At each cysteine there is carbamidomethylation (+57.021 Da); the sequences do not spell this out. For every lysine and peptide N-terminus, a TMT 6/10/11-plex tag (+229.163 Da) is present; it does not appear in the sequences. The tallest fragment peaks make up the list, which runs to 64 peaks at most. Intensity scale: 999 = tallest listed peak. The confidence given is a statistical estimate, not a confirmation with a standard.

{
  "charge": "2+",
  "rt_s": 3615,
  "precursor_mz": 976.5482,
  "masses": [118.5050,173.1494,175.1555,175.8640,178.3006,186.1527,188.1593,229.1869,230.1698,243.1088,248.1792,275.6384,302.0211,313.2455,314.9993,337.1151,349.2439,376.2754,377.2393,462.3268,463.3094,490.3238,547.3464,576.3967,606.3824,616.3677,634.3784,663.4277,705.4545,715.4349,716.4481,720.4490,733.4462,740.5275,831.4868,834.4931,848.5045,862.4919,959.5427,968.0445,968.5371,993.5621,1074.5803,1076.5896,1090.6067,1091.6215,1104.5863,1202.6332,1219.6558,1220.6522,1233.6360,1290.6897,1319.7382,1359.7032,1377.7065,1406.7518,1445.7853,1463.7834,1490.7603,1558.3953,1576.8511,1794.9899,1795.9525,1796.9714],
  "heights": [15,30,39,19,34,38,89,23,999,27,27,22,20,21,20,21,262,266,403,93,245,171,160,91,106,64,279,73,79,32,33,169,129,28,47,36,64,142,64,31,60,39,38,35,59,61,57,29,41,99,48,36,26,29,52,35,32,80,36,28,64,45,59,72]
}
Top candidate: FLGSVENQQGSLSK (confidence 0.99)
Mods: only the fixed ones; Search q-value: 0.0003; From protein: Nesprin-2 (Syne2, Q6ZWQ0); Position in protein: 2553-2566; Protein's organism: Mus musculus; Order not shown by the fragments: N7-Q8
Peak identities: y1 376.2754, y2 463.3094, y3 576.3967, y4 663.4277, y5 720.4490, y6 848.5045, y8 1090.6067, y9 1219.6558, b1 377.2393, b2 490.3238, b3 547.3464, b4 634.3784, b5 733.4462, b6 862.4919, b8 1104.5863, y6-NH3 831.4868, y7-NH3 959.5427, y9-NH3 1202.6332, b4-H2O 616.3677, b5-H2O 715.4349, a1 349.2439, a2 462.3268, a4 606.3824, a5 705.4545, a6 834.4931, parent-NH3++ 968.0445, int. NQ 243.1088, tag ion 230.1698

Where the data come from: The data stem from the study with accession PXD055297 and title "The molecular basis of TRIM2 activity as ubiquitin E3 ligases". Species in the dataset: Homo sapiens and Mus musculus. Sample conditions: method: TMT isobaric labelling, high pH reversed-phase fractionation, nanoLC-MS/MS DDA; fraction: fraction 3. The sample was digested using trypsin. The fragmentation method was HCD.